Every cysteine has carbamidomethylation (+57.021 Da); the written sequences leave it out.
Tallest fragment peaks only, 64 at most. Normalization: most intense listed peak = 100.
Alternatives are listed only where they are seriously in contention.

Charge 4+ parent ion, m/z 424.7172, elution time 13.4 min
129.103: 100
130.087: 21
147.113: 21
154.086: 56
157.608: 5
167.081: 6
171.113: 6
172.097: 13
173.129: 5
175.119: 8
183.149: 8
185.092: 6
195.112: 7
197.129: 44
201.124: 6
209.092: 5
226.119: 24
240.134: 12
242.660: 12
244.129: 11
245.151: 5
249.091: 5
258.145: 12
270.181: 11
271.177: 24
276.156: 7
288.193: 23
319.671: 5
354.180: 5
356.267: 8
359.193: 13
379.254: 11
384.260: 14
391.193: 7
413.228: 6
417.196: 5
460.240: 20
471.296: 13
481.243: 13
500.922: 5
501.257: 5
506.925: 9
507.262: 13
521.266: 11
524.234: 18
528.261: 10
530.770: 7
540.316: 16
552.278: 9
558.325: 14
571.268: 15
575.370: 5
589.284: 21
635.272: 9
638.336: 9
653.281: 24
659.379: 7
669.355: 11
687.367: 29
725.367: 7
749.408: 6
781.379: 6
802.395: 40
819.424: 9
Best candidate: LGGK(+28.03)LSSEDKETM(+15.99)EK - highly likely
Mass error: +0.0 ppm
Matched intensity: 35%
Backbone bonds with an ion: 8 of 14
From protein: Endoplasmic reticulum chaperone BiP (HSPA5, P11021)
Protein positions: 582-596
Peak identities:
129.103: 100 "y1-H2O"
130.087: 21 "y1-NH3"
147.113: 21 "y1"
154.086: 56 "n/a"
157.608: 5 "n/a"
167.081: 6 "n/a"
171.113: 6 "b2"
172.097: 13 "n/a"
173.129: 5 "n/a"
175.119: 8 "n/a"
183.149: 8 "n/a"
185.092: 6 "n/a"
195.112: 7 "n/a"
197.129: 44 "n/a"
201.124: 6 "n/a"
209.092: 5 "n/a"
226.119: 24 "n/a"
240.134: 12 "n/a"
242.660: 12 "n/a"
244.129: 11 "n/a"
245.151: 5 "n/a"
249.091: 5 "n/a"
258.145: 12 "y2-H2O"
270.181: 11 "n/a"
271.177: 24 "n/a"
276.156: 7 "y2"
288.193: 23 "n/a"
319.671: 5 "n/a"
354.180: 5 "n/a"
356.267: 8 "a4"
359.193: 13 "y3-CH4SO"
379.254: 11 "n/a"
384.260: 14 "b4"
391.193: 7 "y6++"
413.228: 6 "n/a"
417.196: 5 "n/a"
460.240: 20 "y4-CH4SO"
471.296: 13 "n/a"
481.243: 13 "n/a"
500.922: 5 "n/a"
501.257: 5 "n/a"
506.925: 9 "n/a"
507.262: 13 "n/a"
521.266: 11 "n/a"
524.234: 18 "y4"
528.261: 10 "y14+++"
530.770: 7 "n/a"
540.316: 16 "n/a"
552.278: 9 "n/a"
558.325: 14 "n/a"
571.268: 15 "n/a"
575.370: 5 "n/a"
589.284: 21 "y5-CH4SO"
635.272: 9 "y5-H2O"
638.336: 9 "n/a"
653.281: 24 "y5"
659.379: 7 "n/a"
669.355: 11 "n/a"
687.367: 29 "n/a"
725.367: 7 "n/a"
749.408: 6 "n/a"
781.379: 6 "y6"
802.395: 40 "n/a"
819.424: 9 "n/a"

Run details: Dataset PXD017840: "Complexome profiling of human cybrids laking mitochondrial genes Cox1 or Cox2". Derived from Homo sapiens. The peptides result from digestion with trypsin. The peptide ions were fragmented by HCD; the mass spectrometer was Q Exactive.